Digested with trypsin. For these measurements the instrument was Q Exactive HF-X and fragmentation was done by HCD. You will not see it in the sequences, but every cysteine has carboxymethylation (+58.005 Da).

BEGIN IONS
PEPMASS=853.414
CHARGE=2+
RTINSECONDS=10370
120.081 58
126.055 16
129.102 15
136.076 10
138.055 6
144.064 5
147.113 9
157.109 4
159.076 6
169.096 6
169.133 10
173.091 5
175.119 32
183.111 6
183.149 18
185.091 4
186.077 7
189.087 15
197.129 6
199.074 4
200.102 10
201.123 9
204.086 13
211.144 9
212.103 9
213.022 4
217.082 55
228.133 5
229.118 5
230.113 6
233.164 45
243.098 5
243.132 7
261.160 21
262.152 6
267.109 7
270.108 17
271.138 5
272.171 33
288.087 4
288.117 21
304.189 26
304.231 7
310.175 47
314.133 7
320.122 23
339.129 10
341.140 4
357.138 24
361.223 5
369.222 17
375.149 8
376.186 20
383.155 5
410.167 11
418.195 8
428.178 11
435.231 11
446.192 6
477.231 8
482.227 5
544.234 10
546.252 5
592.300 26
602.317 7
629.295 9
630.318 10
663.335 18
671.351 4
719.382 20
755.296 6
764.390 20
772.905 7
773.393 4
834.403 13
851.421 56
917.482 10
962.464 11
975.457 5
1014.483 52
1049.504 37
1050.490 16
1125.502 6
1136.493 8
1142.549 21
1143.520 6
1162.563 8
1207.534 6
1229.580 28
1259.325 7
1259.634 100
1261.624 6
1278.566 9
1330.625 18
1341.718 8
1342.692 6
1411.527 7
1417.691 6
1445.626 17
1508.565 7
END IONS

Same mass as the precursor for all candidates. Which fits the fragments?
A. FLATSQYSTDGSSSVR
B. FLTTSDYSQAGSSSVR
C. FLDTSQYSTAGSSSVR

Answer: C
b and y ions matched in the spectrum: 5 for A, 6 for B and 14 for C.

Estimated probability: 0.90
Peak labels: {"imm F": 120.081, "y9": 851.421, "y10": 1014.483, "a2": 233.164, "y1": 175.119, "y12": 1229.580, "y6": 592.300, "y11": 1142.549, "b2": 261.160, "y8": 764.390, "b3": 376.186, "y7": 663.335, "y13": 1330.625, "y14": 1445.626, "y9-NH3": 834.403, "imm Y": 136.076, "int. TAG-H2O": 212.103, "b4": 477.231, "int. TAG": 230.113, "y11-NH3": 1125.502, "b5-H2O": 546.252, "y3": 361.223, "y1-H2O": 157.109}